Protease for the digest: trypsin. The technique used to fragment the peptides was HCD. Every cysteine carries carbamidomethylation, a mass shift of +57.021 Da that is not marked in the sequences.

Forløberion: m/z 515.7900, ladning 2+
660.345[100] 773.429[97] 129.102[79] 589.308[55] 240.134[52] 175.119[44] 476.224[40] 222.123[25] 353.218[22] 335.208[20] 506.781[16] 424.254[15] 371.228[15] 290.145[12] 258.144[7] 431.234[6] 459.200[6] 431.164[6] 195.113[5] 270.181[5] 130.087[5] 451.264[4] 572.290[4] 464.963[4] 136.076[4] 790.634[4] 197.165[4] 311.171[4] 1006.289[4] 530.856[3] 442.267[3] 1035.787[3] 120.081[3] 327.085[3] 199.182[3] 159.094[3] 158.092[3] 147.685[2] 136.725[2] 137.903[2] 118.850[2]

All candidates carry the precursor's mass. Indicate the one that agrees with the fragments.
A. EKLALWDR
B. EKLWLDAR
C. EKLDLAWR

Option A. Matched b and y ions per candidate: 10 for A, 6 for B and 6 for C.

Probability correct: 99%
Labelled peaks: y1 +R at 175.12 | y2 +D at 290.15 | y3 +W at 476.22 | y4 +L at 589.31 | y5 +A at 660.35 | y6 +L at 773.43 | y7²⁺ +K at 451.26 | b2 +EK at 258.14 | b3 +L at 371.23 | b4 +A at 442.27 | y1-NH3 at 158.09 | y3-NH3 at 459.20 | b2-H2O at 240.13 | b3-H2O at 353.22 | b4-H2O at 424.25 | prec-H2O²⁺ at 506.78 | immonium W at 159.09